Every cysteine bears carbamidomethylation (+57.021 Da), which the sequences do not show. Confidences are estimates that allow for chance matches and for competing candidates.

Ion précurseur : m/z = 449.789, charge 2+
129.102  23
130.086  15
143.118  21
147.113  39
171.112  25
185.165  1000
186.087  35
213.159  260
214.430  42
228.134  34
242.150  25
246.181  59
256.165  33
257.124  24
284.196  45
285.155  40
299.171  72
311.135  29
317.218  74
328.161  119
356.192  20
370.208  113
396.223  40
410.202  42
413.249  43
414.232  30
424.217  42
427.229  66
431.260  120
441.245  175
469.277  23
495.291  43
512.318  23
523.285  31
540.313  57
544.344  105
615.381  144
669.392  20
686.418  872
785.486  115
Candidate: LVAAINAVK
Confidence in the match: 99%
Formula: C41H75N11O11 | Matched intensity: 81% | Precursor neutral mass: 897.563 Da | Order taken from the database: none
Peak assignments: y1-H2O 129.102 | y1-NH3 130.086 | VA-CO internal 143.118 | y1 147.113 | VA internal 171.112 | a2 185.165 | NA internal 186.087 | b2 213.159 | IN internal 228.134 | VAA internal 242.150 | y2 246.181 | AAI internal 256.165 | b3 284.196 | NAV internal 285.155 | AIN internal 299.171 | y3 317.218 | AAIN internal 370.208 | y4-H2O 413.249 | y4-NH3 414.232 | y4 431.260 | y5 544.344 | y6 615.381 | y7-NH3 669.392 | y7 686.418 | y8 785.486

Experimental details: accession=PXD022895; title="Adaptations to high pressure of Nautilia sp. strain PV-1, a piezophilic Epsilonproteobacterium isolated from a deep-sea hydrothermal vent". Sample origin: Nautilia sp. PV-1. Sample details: strain: PV-1; material: cells; genome: NZ_CP026530. Cleaved with trypsin. Instrument: Q Exactive HF.